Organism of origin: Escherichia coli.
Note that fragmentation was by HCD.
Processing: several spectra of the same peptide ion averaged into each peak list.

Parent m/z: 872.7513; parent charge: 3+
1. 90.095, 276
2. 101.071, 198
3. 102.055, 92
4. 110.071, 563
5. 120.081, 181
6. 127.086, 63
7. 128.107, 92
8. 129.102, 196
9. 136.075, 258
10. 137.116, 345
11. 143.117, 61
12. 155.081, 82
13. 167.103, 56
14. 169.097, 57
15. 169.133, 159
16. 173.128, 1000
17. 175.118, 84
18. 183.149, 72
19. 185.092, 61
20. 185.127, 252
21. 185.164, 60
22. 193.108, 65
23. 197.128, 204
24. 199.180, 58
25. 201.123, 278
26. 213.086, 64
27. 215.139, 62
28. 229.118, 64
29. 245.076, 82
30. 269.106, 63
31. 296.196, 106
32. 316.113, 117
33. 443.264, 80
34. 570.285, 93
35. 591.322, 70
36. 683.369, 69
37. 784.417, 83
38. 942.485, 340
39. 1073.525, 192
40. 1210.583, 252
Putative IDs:
- TVEDAVKEM[Carbamidomethyl]LEHM[Carbamidomethyl]ASTLAQGER[Carbamidomethyl] (confidence 0.10)
- TVEDAVK[Carbamidomethyl]EMLEHM[Carbamidomethyl]ASTLAQGER[Carbamidomethyl] (confidence 0.10)
- TVEDAVKEMLEH[Carbamidomethyl]M[Carbamidomethyl]ASTLAQGER[Carbamidomethyl] (confidence 0.10)
Assignments under the best match: b2 (201.12), a2 (173.13), int(EDA) (316.11), imm(Q) (101.07), imm(E) (102.06), imm(H) (110.07)